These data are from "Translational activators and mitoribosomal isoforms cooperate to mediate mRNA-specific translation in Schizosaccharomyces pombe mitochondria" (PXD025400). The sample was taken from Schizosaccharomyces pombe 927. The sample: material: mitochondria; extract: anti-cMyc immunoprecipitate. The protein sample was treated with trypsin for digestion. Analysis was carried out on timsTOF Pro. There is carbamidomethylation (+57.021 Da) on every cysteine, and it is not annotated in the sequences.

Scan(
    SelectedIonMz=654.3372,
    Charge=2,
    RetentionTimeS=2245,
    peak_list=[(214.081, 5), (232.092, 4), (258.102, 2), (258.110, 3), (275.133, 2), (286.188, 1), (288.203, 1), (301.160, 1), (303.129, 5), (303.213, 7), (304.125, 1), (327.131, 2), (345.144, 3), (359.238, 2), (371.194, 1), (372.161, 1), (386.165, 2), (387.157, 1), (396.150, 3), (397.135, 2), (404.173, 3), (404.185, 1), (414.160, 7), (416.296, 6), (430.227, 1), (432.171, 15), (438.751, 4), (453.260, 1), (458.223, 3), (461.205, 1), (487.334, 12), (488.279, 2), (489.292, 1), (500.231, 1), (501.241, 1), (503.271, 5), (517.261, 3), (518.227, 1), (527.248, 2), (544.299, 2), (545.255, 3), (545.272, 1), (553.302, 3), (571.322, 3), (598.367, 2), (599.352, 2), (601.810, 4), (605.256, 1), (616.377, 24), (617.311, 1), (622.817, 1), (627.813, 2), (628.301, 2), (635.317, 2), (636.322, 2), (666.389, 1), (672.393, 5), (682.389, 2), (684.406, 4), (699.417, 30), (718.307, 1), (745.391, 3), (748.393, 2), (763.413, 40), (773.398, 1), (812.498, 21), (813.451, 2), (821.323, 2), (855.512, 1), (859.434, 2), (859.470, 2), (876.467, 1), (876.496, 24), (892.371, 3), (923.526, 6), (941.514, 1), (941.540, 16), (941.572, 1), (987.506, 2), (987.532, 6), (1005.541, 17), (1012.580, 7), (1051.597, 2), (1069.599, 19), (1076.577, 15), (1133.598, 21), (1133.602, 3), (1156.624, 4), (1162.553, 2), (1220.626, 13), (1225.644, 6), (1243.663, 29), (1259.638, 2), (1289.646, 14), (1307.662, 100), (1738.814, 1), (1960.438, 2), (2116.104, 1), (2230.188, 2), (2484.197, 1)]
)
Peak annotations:
mz,ion
303.213,y2 +RK
416.296,y3 +I
487.334,y4 +A
616.377,y5 +E
763.413,y6 +M[Oxidation]
876.496,y7 +I
438.751,y7^2
1005.541,y8 +E
503.271,y8^2
1076.577,y9 +A
1133.598,y10 +G
1220.626,y11 +S
232.092,b3 +SSG
303.129,b4 +A
432.171,b5 +E
545.255,b6 +I
892.371,b9 +M[Oxidation]EA
286.188,y2-NH3
598.367,y5-H2O
599.352,y5-NH3
699.417,y6-CH4SO
812.498,y7-CH4SO
859.470,y7-NH3
941.540,y8-CH4SO
987.532,y8-H2O
1012.580,y9-CH4SO
1069.599,y10-CH4SO
1156.624,y11-CH4SO
601.810,y11-H2O^2
214.081,b3-H2O
414.160,b5-H2O
527.248,b6-H2O
275.133,a4
517.261,a6
1307.662,prec
258.110,internal-GAE
371.194,internal-GAEI
461.205,internal-AEIM[Oxidation]
Best hit: SSGAEIM[Oxidation]EAIRK
Confidence: 0.99
Modified residues: oxidation on M7
Chemical formula: C53H94N16O20S
Mass error: +3.6 ppm
Bond coverage: 10 of 11
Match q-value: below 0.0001
Protein match: ATP synthase subunit alpha, mitochondrial (atp1, P24487)
Observed mass: 1306.660 Da